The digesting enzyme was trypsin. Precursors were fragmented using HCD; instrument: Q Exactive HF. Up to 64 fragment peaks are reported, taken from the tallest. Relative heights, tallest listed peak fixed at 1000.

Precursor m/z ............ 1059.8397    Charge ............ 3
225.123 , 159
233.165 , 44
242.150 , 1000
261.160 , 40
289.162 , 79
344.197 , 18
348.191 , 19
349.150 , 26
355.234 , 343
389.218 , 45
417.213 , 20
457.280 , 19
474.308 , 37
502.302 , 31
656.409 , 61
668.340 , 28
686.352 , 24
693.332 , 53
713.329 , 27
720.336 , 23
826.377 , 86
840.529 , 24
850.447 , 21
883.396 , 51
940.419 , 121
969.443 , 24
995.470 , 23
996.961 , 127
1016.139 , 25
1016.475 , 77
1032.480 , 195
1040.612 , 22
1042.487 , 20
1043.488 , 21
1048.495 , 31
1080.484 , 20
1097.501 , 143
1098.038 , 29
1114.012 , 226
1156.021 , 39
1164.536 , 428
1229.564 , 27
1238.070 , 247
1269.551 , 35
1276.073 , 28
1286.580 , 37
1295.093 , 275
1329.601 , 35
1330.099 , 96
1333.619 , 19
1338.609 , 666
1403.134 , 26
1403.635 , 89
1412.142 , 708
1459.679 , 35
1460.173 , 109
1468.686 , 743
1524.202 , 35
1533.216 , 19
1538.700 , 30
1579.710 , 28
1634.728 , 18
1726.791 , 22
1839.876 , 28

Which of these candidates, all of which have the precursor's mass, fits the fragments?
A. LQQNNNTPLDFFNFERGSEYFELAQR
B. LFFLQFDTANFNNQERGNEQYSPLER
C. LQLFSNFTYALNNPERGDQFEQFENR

Choose C, LQLFSNFTYALNNPERGDQFEQFENR. Matched b and y ions stand at 2 for A, 1 for B and 22 for C.

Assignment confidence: confident
Peak annotations: b(2) 242.150 | y(24)++ 1468.686 | y(23)++ 1412.142 | y(22)++ 1338.609 | y(19)++ 1164.536 | b(3) 355.234 | y(21)++ 1295.093 | y(20)++ 1238.070 | y(18)++ 1114.012 | y(17)++ 1032.480 | b(2)-NH3 225.123 | y(8) 1097.501 | y(16)++ 996.961 | y(15)++ 940.419 | y(24)-NH3++ 1460.173 | y(22)-NH3++ 1330.099 | y(23)-NH3++ 1403.635 | y(13)++ 826.377 | y(2) 289.162 | y(5) 693.332 | y(14)++ 883.396 | int(QLF) 389.218 | int(LF-CO) 233.165 | int(LF) 261.160 | y(19)-NH3++ 1156.021 | y(21)-NH3++ 1286.580 | a(4) 474.308 | y(22)-H2O++ 1329.601 | y(25)-NH3++ 1524.202 | y(10) 1269.551 | y(24)-H2O++ 1459.679 | b(4) 502.302 | y(11)++ 713.329 | y(20)-NH3++ 1229.564 | int(FSN) 349.150 | y(23)-H2O++ 1403.134 | b(6)-NH3 686.352 | y(7) 969.443 | b(7) 850.447 | y(8)-NH3 1080.484 | int(LFS) 348.191 | y(13)-NH3 1634.728